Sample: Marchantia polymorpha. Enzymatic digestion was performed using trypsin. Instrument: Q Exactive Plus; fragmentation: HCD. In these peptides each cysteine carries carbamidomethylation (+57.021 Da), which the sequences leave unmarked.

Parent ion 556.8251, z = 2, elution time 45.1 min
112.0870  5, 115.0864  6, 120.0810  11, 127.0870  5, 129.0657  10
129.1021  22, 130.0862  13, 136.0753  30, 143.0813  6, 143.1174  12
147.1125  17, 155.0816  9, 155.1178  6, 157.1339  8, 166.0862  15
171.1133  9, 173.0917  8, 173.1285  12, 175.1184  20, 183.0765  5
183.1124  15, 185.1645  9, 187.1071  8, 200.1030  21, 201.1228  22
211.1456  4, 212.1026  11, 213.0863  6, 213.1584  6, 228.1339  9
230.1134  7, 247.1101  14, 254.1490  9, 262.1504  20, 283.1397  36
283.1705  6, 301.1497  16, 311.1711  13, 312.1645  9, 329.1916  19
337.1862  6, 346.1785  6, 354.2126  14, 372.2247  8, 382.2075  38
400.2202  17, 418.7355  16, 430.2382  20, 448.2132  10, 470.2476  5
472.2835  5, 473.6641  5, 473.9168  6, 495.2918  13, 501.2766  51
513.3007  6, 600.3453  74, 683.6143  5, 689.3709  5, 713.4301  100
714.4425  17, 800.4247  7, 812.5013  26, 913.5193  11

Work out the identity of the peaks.
imm. R-NH3 = 112.09, int(PG-CO) = 127.09, b2 = 129.07, int(VA-CO) = 143.12, int(PG) = 155.08, int(VA) = 171.11, int(AT) = 173.09, int(TV-CO) = 173.13, y1 = 175.12, int(TV-H2O) = 183.11, int(VI-CO) = 185.16, b3 = 200.10, int(TV) = 201.12, int(GAT-H2O) = 212.10, int(VI) = 213.16, int(GAT) = 230.11, b4-H2O = 283.14, b4 = 301.15, y3-NH3 = 312.16, y3 = 329.19, a5 = 372.22, b5-H2O = 382.21, b5 = 400.22, y4 = 430.24, b6-H2O = 495.29, y5 = 501.28, b6 = 513.30, y6 = 600.35, y7 = 713.43, y8 = 812.50

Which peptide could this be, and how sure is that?
* AGATVIVATPGR (0.99)

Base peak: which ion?
m/z 713.4301 corresponds to y7, i.e. the last 7 residues (IVATPGR), charge 1+.

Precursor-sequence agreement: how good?
Calculation gives m/z 556.8248, hence an error of +0.6 ppm.